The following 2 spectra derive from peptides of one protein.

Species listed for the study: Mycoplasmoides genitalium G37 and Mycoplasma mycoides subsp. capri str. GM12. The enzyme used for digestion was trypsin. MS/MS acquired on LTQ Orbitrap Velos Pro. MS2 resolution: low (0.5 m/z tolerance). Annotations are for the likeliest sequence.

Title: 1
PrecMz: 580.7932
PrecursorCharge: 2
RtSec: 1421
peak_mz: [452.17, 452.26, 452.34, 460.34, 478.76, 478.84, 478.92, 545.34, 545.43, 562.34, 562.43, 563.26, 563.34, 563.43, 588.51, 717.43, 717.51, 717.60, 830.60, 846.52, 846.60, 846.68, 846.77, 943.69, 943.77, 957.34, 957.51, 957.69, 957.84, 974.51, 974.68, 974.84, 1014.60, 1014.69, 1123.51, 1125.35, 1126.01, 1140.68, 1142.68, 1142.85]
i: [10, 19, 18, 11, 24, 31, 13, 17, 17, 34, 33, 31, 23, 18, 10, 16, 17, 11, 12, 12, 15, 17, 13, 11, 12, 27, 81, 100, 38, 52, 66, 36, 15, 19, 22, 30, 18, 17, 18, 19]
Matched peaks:
| m/z | ion |
|---|---|
| 460.34 | y4 |
| 588.51 | y5 +K |
| 717.51 | y6 +E |
| 846.68 | y7 +E |
| 974.68 | y8 +Q |
| 830.60 | b7 |
| 943.77 | b8 +L |
| 1014.69 | b9 +A |
| 545.34 | y9²⁺ or a5 |
Putative peptide: ADQEEKELAK
Match probability: 99%

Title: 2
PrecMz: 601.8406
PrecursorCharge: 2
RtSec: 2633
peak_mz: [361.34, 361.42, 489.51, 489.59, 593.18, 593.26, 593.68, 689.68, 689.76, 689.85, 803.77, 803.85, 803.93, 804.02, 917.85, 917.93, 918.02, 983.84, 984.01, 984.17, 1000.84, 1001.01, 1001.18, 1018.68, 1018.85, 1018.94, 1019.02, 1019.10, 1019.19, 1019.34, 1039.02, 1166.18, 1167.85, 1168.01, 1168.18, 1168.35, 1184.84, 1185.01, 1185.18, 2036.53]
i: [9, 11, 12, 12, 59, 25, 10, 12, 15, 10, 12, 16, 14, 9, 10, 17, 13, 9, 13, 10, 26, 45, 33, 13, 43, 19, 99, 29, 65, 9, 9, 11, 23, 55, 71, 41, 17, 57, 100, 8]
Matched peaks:
| m/z | ion |
|---|---|
| 361.42 | y3 +TLK |
| 489.51 | y4 +Q |
| 689.76 | y6 +SI |
| 803.85 | y7 +N |
| 917.93 | y8 +N |
| 1019.02 | y9 +T |
| 1000.84 | y9-H2O |
| 1039.02 | b10-H2O |
| 593.18 | precursor-H2O²⁺ |
Putative peptide: IATNNSIQTLK
Match probability: 99%

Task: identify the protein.
Large ribosomal subunit protein bL9 (rplI, Q6MS27, Mycoplasma mycoides).

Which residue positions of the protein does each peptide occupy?
IATNNSIQTLK (38-48), ADQEEKELAK (53-62).

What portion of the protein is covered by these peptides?
Residue count: 21 covered of 153 total (14%).